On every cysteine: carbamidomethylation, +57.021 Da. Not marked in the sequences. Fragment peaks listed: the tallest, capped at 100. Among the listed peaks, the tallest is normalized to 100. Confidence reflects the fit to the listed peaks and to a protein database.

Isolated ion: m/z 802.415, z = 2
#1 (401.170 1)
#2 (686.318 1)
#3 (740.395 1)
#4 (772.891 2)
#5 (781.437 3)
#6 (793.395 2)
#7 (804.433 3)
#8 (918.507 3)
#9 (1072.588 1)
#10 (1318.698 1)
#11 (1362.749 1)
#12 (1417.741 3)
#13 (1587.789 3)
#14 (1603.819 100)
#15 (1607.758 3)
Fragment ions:
mz,ion
401.170,b(4)
686.318,b(6)
781.437,y(6)
793.395,parent-H2O 2+
918.507,y(7)
1318.698,y(10)
1417.741,y(11)
1603.819,parent
Proposed peptide: DAVDWVHYK[+86.0368]GSLK
Probability correct: 0.30
Other candidates: -

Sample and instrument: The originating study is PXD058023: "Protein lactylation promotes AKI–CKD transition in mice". This sample is of Mus musculus origin. Sample conditions: material: kidney. The enzyme used for digestion was trypsin. These spectra were measured on timsTOF Pro. Fragment peaks have been charge-reduced to 1+ wherever their charge could be determined.